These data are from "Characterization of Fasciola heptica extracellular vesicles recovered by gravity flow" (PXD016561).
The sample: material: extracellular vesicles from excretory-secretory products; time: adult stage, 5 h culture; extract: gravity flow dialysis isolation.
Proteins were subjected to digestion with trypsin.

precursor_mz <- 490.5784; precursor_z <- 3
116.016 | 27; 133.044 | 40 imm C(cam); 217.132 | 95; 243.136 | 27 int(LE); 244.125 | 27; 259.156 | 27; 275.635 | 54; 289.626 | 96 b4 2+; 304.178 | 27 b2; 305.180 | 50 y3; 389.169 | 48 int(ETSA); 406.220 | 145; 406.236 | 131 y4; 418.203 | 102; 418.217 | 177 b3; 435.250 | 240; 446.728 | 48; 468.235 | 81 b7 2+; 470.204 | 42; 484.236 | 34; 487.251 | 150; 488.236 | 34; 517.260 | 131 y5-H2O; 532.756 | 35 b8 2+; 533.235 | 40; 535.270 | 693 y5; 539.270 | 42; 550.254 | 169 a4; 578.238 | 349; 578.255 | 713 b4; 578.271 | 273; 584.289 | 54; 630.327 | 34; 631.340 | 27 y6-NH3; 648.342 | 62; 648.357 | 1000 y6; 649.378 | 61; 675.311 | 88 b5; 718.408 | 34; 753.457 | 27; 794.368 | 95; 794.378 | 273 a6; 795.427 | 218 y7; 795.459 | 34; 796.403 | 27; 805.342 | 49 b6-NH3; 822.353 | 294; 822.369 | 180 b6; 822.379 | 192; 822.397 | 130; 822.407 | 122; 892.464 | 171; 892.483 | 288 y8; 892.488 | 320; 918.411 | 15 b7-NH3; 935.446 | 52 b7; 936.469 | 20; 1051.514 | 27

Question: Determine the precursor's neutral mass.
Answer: 1468.713 Da, obtained as 3 × (m/z − 1.00728).

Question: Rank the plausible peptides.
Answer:
  RFNC[+57.0215]PFLETSAK (99%)